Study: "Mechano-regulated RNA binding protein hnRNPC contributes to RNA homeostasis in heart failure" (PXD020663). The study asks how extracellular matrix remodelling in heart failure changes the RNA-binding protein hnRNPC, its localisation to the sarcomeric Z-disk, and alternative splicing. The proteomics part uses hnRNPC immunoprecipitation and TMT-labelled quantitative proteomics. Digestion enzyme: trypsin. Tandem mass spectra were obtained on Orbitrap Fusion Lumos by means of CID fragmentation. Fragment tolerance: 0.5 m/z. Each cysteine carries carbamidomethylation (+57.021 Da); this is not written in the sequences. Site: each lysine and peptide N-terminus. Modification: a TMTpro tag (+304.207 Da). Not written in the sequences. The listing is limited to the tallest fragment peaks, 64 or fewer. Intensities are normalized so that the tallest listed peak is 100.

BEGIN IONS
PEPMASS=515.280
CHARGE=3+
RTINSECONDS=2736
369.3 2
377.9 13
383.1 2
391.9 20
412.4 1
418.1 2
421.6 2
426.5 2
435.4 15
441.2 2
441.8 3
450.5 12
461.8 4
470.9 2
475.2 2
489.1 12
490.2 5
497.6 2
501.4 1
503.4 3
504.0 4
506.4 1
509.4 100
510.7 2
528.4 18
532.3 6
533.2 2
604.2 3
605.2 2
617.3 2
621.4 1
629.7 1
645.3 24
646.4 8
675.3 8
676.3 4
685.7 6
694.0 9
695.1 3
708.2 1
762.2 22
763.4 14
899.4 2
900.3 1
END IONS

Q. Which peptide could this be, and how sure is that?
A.
1) LNLHSADWQR [firm, 99%]

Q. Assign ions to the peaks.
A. 391.9 b4(2+), 435.4 b5(2+), 450.5 y7(2+), 470.9 b6(2+), 489.1 y3, 490.2 y3+i, 509.4 precursor-18(3+), 528.4 b7(2+), 532.3 b2, 533.2 b2+i, 604.2 y4, 645.3 b3, 646.4 b3+i, 675.3 y5, 762.2 y6, 763.4 y6+i

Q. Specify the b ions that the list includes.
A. b2, b3, b4, b5, b6 and b7.

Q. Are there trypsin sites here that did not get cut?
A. No missed sites.